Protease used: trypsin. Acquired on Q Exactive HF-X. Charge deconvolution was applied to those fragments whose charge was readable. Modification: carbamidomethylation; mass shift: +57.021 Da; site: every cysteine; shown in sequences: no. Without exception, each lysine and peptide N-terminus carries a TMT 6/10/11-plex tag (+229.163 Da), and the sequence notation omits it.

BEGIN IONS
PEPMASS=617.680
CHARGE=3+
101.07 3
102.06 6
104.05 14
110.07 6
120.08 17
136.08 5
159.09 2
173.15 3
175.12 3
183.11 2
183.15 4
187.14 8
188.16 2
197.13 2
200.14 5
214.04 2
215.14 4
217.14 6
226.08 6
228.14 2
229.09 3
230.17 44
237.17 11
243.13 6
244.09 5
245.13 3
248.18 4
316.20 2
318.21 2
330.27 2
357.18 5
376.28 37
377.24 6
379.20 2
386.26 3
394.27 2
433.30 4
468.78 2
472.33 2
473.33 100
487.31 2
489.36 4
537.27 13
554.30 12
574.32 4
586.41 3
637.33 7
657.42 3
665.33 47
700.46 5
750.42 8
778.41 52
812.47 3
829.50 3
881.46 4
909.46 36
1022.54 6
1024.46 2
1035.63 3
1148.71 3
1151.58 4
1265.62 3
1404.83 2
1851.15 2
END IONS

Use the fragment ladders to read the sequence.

Precursor record: m/z 617.680 | charge 3+ | neutral mass 1850.018 Da.

Beginning at water plus a proton (19.018), read the y ions from the C-terminus:
y1 376.28: +357.26 = K(+229.16)
y2 473.33: +97.05 = P
y3 586.41: +113.08 = L/I
y4 700.46: +114.05 = N
y5 829.50: +129.04 = E
MH+ - last y ion: 1021.53 = a stretch that the mass alone does not identify

b fragments, read from the N-terminus, starting with one proton (1.007):
b1 377.24: +376.23 = F with the terminal +229.16
b2 537.27: +160.03 = C(+57.02)
b3 665.33: +128.06 = Q
b4 778.41: +113.08 = L/I
b5 909.46: +131.05 = M
b6 1022.54: +113.08 = L/I
b7 1151.58: +129.04 = E
b8 1265.62: +114.04 = N
Going from the last b ion to the whole peptide (MH+ minus water): 567.39 = a stretch that the mass alone does not identify

Result: FCQLMIENLPK, 1850.020 Da (calculated). Caveat: nothing in these steps tells L from I.

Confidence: very strong
Peaks accounted for: 376.28 [y(1)]; 473.33 [y(2)]; 237.17 [y(2)++]; 586.41 [y(3)]; 700.46 [y(4)]; 829.50 [y(5)]; 377.24 [b(1)]; 537.27 [b(2)]; 665.33 [b(3)]; 778.41 [b(4)]; 909.46 [b(5)]; 1022.54 [b(6)]; 1151.58 [b(7)]; 1265.62 [b(8)]; 812.47 [y(5)-NH3]; 637.33 [a(3)]; 750.42 [a(4)]; 881.46 [a(5)]; 200.14 [internal NL-CO]; 215.14 [internal IE-CO]; 217.14 [internal LM-CO]; 226.08 [internal EN-H2O]; 228.14 [internal NL]; 243.13 [internal IE]; 244.09 [internal EN]; 245.13 [internal LM]; 357.18 [internal IEN]; 101.07 [Imm-Q]; 102.06 [Imm-E]; 104.05 [Imm-M]; 120.08 [Imm-F]; 230.17 [tag ion]